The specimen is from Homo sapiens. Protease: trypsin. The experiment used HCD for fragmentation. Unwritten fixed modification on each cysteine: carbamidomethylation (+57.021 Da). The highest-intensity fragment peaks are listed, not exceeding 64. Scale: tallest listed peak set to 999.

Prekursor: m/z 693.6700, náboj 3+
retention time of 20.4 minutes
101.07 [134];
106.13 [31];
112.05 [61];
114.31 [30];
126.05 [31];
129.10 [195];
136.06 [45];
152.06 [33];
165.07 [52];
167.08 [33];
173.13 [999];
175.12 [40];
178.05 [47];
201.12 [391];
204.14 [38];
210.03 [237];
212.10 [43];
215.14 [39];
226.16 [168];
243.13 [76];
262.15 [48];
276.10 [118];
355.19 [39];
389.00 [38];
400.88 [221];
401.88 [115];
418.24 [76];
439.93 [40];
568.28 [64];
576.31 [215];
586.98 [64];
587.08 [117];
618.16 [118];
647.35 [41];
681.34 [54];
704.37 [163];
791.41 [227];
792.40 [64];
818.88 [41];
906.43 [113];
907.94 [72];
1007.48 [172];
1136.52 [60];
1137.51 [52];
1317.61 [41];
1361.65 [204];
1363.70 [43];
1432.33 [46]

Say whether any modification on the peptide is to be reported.
Yes, the peptide has oxidation on M5.

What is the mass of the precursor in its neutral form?
The value is 2077.988 Da, the product of (m/z − 1.00728) and 3.

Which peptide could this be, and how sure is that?
TVLEM(ox)QPKETDSGAGTGVSR, 99%

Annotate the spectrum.
immonium Q 101.07, a2 173.13, y1 175.12, b2 201.12, internal LE-CO 215.14, internal PK 226.16, internal LE 243.13, y2 262.15, internal M(ox)Q 276.10, y4 418.24, y6 576.31, y7 647.35, y14++ 681.34, y8 704.37, y16++ 818.88, y10 906.43, y11 1007.48, y12 1136.52

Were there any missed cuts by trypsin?
1 missed, following K8.